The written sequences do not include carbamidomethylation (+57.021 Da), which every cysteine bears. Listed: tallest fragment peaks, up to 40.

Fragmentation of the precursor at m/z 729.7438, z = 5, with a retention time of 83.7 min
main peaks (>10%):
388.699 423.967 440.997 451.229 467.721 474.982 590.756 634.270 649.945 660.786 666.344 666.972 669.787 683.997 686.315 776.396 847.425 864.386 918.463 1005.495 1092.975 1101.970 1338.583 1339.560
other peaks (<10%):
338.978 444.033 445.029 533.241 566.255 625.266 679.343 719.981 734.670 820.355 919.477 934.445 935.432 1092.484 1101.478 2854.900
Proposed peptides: {"KGHPSPSGADMDSAPPSSHAEGTPVGGQSAAPLDFER": 0.90}
Modifications: none
Chemical formula: C153H234N46O56S
Share of listed intensity explained: 49%
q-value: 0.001
Measured neutral mass: 3643.683 Da
Order taken from the database: K1-D10, P15-T23, P24-Q28, F35-R37
Marked peaks:
y6 2+ 388.699
y3 451.229
b10 2+ 467.721
b11 2+ 533.241
y4 566.255
b12 2+ 590.756
b13-H2O 2+ 625.266
b13 2+ 634.270
b14-H2O 2+ 660.786
b14 2+ 669.787
y5 679.343
y6 776.396
y7 847.425
y8 918.463
b10 934.445
y9 1005.495
b23-H2O 2+ 1092.484
b23-NH3 2+ 1092.975
b23 2+ 1101.478
b23 2+ iso1 1101.970
b14 1338.583

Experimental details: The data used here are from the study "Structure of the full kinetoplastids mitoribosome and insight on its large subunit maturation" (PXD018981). Species listed for the study: Leishmania tarentolae and Trypanosoma cruzi cruzi. Digested with trypsin. Measurements were performed with Q Exactive as the instrument.